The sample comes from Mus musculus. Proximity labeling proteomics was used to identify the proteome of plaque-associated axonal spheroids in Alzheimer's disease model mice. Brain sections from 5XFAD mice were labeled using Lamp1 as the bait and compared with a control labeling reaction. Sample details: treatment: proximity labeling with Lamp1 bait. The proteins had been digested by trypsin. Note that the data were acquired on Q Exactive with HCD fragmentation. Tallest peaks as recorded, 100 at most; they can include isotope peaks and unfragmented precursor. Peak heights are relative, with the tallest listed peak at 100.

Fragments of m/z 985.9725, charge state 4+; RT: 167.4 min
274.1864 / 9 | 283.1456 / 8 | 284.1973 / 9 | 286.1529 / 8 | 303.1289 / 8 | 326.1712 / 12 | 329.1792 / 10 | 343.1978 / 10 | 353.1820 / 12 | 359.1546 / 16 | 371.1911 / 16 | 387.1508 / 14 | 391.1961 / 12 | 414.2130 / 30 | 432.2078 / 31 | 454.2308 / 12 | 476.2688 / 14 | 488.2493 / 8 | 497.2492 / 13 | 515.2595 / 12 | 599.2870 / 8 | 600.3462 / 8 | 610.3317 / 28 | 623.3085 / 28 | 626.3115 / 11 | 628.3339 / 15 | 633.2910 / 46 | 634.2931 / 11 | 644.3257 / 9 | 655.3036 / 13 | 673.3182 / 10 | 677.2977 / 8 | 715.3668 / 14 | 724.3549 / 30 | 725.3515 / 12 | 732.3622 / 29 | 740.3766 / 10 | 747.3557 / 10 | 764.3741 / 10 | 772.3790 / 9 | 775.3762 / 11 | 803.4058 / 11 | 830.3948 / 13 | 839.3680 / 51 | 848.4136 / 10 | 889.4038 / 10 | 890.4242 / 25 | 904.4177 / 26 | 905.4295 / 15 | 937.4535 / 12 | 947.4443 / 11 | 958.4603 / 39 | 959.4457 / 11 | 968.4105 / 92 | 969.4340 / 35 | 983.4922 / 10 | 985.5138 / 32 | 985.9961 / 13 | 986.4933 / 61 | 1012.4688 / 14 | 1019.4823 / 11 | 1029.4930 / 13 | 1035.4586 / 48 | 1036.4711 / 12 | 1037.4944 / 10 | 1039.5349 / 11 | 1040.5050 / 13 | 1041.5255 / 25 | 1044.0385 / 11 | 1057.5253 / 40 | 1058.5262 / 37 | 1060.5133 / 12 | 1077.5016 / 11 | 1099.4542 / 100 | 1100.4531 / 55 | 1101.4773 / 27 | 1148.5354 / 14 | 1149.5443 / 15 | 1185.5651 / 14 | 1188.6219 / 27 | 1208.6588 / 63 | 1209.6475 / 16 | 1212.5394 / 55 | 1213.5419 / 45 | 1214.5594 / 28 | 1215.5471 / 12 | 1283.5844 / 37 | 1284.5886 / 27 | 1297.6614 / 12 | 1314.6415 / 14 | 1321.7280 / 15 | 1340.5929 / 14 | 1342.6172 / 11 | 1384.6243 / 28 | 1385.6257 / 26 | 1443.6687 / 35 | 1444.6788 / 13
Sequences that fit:
1) WVQTLSDQVQEELQSSQVTQELTALMEDTM[+15.9949]TEVK (confidence 0.99)
Intensity explained: 60%
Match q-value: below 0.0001
Species: Mus musculus
Fragment annotation: [(286.15, "b2"), (303.13, "internal QSS"), (329.18, "internal VQT"), (343.20, "internal QTL"), (353.18, "internal ELQ-H2O"), (359.15, "internal TQE"), (371.19, "internal ELQ"), (387.15, "internal QEE"), (414.21, "b3"), (476.27, "y4"), (497.25, "b4-H2O"), (515.26, "b4"), (600.35, "a5"), (610.33, "b5-H2O"), (623.31, "y5"), (628.33, "b5"), (633.29, "y11-H2O++"), (715.37, "b6"), (724.35, "y6"), (725.35, "y6 isotope"), (775.38, "y7-CH4SO"), (830.39, "b7"), (839.37, "y7"), (904.42, "y8-CH4SO"), (958.46, "b8"), (968.41, "y8"), (969.43, "y17-NH3++"), (1035.46, "y9-CH4SO"), (1036.47, "y9-CH4SO isotope"), (1039.53, "b9-H2O"), (1040.51, "b9-NH3"), (1057.53, "b9"), (1058.53, "b9 isotope"), (1099.45, "y9"), (1100.45, "y9 isotope"), (1185.57, "b10"), (1212.54, "y10"), (1213.54, "y10 isotope"), (1283.58, "y11"), (1284.59, "y11 isotope"), (1314.64, "b11"), (1384.62, "y12"), (1385.63, "y12 isotope"), (1443.67, "b12"), (1444.68, "b12 isotope")]